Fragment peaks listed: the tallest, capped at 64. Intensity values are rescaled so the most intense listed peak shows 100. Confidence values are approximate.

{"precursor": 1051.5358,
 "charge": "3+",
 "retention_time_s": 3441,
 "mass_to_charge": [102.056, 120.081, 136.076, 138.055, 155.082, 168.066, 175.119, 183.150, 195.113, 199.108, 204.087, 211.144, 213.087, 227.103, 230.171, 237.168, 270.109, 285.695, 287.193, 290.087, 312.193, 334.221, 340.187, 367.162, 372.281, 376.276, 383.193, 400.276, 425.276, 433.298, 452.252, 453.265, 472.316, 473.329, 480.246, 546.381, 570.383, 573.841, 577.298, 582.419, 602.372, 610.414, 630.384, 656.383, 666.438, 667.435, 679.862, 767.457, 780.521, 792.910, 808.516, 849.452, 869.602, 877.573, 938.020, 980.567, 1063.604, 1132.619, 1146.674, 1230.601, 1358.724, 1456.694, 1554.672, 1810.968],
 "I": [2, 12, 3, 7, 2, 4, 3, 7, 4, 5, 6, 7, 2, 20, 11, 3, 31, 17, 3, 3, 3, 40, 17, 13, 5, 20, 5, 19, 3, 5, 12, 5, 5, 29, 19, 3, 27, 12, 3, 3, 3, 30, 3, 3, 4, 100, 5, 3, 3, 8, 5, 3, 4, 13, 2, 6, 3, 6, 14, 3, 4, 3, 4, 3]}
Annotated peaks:
imm(E)	102.056
internal PG	155.082
internal IP-CO	183.150
internal PP	195.113
internal PT	199.108
internal IP	211.144
internal DP	213.087
internal PE	227.103
cleaved tag	230.171
y(2)²⁺	237.168
internal PGD	270.109
y(3)²⁺	285.695
b(1)	287.193
internal LPT	312.193
y(4)²⁺	334.221
internal PEL	340.187
internal PGDP	367.162
a(2)	372.281
y(1)	376.276
internal LPGD	383.193
b(2)	400.276
y(2)	473.329
internal PGDPL	480.246
y(3)	570.383
y(9)²⁺	573.841
internal PGDPLP	577.298
a(4)	582.419
b(4)	610.414
y(10)²⁺	630.384
y(4)	667.435
y(5)	780.521
b(6)	808.516
y(6)	877.573
b(8)	980.567
b(9)-H3PO4	1063.604
y(9)	1146.674
b(10)-H3PO4	1230.601
b(12)-H3PO4	1456.694
b(12)	1554.672
Top candidate: (+229.16)-GIPLPTGDT(+79.97)S(+79.97)PEPELLPGDPLPPPK(+229.16)
Conf.: secure, 99%
Also possible: none
PTMs: a TMT 6/10/11-plex tag on the N-terminus, phosphorylation on T9, phosphorylation on S10 and a TMT 6/10/11-plex tag on K25 | Calculated monoisotopic mass: 3151.5901 Da | Source protein: Eukaryotic translation initiation factor 3 subunit G (Eif3g, Q9Z1D1) | Location: 33-57 | Protein's organism: Mus musculus | Measured neutral mass: 3151.586 Da

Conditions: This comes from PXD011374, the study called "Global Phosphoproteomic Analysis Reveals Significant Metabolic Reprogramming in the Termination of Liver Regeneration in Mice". The biological material was derived from Mus musculus. The sample: material: liver; extract: phosphopeptides (IMAC enrichment). enzyme=trypsin. The mass spectrometer used was Q Exactive Plus, with HCD as the fragmentation method.